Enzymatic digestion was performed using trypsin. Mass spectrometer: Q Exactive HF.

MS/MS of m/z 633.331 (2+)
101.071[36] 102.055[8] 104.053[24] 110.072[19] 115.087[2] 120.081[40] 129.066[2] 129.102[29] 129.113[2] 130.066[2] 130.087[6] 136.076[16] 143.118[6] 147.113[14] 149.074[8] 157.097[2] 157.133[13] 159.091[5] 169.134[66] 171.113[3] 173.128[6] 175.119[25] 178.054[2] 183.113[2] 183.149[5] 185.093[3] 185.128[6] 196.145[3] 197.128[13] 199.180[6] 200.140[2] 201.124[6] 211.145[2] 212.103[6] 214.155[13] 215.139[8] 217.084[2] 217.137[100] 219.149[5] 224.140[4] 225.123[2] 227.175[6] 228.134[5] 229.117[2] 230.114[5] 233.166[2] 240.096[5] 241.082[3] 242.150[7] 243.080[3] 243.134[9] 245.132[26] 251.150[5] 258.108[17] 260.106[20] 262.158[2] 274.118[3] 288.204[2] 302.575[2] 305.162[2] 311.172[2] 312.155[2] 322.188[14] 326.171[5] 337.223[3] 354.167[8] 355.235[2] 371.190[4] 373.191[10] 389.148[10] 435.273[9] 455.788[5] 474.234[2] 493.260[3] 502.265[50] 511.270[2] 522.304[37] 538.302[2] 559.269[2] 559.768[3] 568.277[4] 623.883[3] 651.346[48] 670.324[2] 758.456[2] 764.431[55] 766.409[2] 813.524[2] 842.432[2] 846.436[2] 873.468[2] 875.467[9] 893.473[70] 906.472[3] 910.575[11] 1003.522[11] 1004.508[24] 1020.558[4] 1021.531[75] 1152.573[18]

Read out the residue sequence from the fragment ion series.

Precursor (2+) at m/z 633.331: neutral mass 1264.647 Da.

Reading the y ions from the C-terminus, with water plus a proton (19.018) as the start:
y1 175.119: +156.101 = R
y2 322.188: +147.069 = F
y3 435.273: +113.085 = L/I
y4 522.304: +87.031 = S
y5 651.346: +129.042 = E
y6 764.431: +113.085 = L/I
y7 893.473: +129.042 = E
y8 1021.531: +128.058 = Q
y9 1152.573: +131.042 = M
What remains between the final y ion and the whole peptide (MH+)? 113.08 = L/I

Here is the b series, read from the N-terminus and starting from a proton (1.007):
b2 245.132: +244.125 = a gap consistent with F + P, or L/I + M
b3 373.191: +128.059 = Q

The spectrum matches IMQELESLFR, whose calculated mass is 1264.649 Da. The ladders do not distinguish L from I.

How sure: 99%
Labelled peaks: 101.071 -> immonium Q | 102.055 -> immonium E | 104.053 -> immonium M | 120.081 -> immonium F | 129.113 -> immonium R | 173.128 -> internal SL-CO | 175.119 -> y1 | 183.113 -> internal SL-H2O | 201.124 -> internal SL | 215.139 -> internal EL-CO | 217.084 -> internal ES | 217.137 -> a2 | 225.123 -> internal EL-H2O | 230.114 -> internal QE-CO | 240.096 -> internal QE-H2O | 243.134 -> internal EL | 245.132 -> b2 | 258.108 -> internal QE | 260.106 -> internal MQ | 305.162 -> y2-NH3 | 322.188 -> y2 | 371.190 -> internal QEL | 373.191 -> b3 | 389.148 -> internal MQE | 435.273 -> y3 | 502.265 -> y8-H2O(2+) | 511.270 -> y8(2+) | 522.304 -> y4 | 568.277 -> y9-NH3(2+) | 651.346 -> y5 | 764.431 -> y6 | 875.467 -> y7-H2O | 893.473 -> y7 | 1003.522 -> y8-H2O | 1004.508 -> y8-NH3 | 1021.531 -> y8 | 1152.573 -> y9